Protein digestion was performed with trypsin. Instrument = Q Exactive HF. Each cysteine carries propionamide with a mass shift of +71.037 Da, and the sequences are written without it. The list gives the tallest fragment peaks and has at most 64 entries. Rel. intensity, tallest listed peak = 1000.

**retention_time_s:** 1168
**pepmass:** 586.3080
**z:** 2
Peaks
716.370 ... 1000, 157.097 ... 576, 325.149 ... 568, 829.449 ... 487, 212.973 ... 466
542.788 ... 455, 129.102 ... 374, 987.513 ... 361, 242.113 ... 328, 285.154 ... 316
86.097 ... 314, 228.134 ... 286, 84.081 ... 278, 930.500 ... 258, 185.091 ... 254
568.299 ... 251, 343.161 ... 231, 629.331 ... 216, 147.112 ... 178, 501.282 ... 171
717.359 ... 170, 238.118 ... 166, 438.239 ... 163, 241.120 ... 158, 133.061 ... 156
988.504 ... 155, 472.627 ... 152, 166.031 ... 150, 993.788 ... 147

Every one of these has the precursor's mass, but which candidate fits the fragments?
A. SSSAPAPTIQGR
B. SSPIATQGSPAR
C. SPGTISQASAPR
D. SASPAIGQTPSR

Final answer: C, SPGTISQASAPR. Matched ions (b and y): 1 for A, 2 for B, 10 for C and 3 for D.

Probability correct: 99%
Fragment annotation:
86.097  L/I immonium
157.097  a2
185.091  b2
242.113  b3
325.149  b4-H2O
343.161  b4
438.239  b5-H2O
501.282  y5
542.788  y11^2
629.331  y6
716.370  y7
829.449  y8
930.500  y9
987.513  y10